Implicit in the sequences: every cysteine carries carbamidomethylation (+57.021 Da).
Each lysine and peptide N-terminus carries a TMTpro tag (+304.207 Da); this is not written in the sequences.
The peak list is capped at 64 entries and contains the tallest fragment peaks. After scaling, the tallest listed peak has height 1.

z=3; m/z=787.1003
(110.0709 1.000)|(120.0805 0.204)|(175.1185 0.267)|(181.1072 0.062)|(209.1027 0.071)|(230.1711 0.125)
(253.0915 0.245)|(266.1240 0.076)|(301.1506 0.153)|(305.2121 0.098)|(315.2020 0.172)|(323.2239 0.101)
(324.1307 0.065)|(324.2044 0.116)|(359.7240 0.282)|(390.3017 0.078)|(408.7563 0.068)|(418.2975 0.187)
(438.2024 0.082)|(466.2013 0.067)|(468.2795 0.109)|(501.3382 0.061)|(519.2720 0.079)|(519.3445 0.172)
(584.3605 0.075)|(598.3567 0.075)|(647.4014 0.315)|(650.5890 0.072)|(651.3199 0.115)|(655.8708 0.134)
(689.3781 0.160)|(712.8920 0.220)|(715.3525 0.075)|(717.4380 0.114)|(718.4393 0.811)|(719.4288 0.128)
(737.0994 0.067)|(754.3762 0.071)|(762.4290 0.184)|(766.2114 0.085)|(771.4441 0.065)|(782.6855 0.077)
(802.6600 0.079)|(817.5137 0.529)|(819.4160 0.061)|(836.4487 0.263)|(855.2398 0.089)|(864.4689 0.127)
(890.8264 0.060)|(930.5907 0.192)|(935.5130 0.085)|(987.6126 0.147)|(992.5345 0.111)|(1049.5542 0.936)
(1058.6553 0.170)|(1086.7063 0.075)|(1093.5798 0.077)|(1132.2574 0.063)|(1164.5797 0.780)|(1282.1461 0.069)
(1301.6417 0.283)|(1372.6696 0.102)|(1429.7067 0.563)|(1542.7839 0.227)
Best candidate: ITQAVLGAHDGGVFGLCALR (very strong, 99%)
Modifications: only the fixed ones
Chemical formula: C98[13C]7H172N28[15N]2O29S
Monoisotopic mass: 2358.2803 Da
Precursor mass error: -0.5 ppm
Matched intensity: 80%
Backbone bonds with an ion: 17 of 19
Organism: Homo sapiens
Measured neutral mass: 2358.279 Da
Explained peaks:
(110.0709 1.000) imm H|(120.0805 0.204) imm F|(175.1185 0.267) y1|(181.1072 0.062) AH-CO internal|(209.1027 0.071) AH internal|(230.1711 0.125) none
(253.0915 0.245) HD internal|(266.1240 0.076) GAH internal|(301.1506 0.153) TQA internal|(305.2121 0.098) cleaved tag|(315.2020 0.172) none|(323.2239 0.101) none
(324.1307 0.065) AHD internal|(324.2044 0.116) none|(359.7240 0.282) none|(390.3017 0.078) a1|(408.7563 0.068) none|(418.2975 0.187) b1
(438.2024 0.082) none|(466.2013 0.067) none|(468.2795 0.109) none|(501.3382 0.061) b2-H2O|(519.2720 0.079) y4|(519.3445 0.172) b2
(584.3605 0.075) none|(598.3567 0.075) b9²⁺|(647.4014 0.315) b3|(650.5890 0.072) none|(651.3199 0.115) y12²⁺|(655.8708 0.134) b10²⁺
(689.3781 0.160) y6|(712.8920 0.220) b12²⁺|(715.3525 0.075) y14²⁺|(717.4380 0.114) none|(718.4393 0.811) b4|(719.4288 0.128) none
(737.0994 0.067) none|(754.3762 0.071) none|(762.4290 0.184) b13²⁺|(766.2114 0.085) none|(771.4441 0.065) none|(782.6855 0.077) none
(802.6600 0.079) none|(817.5137 0.529) b5|(819.4160 0.061) y7-NH3|(836.4487 0.263) y7|(855.2398 0.089) none|(864.4689 0.127) b15²⁺
(890.8264 0.060) none|(930.5907 0.192) b6|(935.5130 0.085) y8|(987.6126 0.147) b7|(992.5345 0.111) y9|(1049.5542 0.936) y10
(1058.6553 0.170) b8|(1086.7063 0.075) none|(1093.5798 0.077) none|(1132.2574 0.063) none|(1164.5797 0.780) y11|(1282.1461 0.069) none
(1301.6417 0.283) y12|(1372.6696 0.102) y13|(1429.7067 0.563) y14|(1542.7839 0.227) y15

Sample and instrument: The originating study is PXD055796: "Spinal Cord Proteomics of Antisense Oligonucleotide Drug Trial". The sample under study is from Homo sapiens. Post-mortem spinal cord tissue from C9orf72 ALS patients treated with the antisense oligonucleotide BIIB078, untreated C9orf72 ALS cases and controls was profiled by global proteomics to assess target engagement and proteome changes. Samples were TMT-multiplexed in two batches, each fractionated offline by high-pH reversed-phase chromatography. Sample details: run type: fraction series; material: spinal cord tissue; extract: high-pH reversed-phase peptide fraction; fraction: 25. The digestion used trypsin. Mass spectrometer: Orbitrap Astral. Fragmentation method: HCD.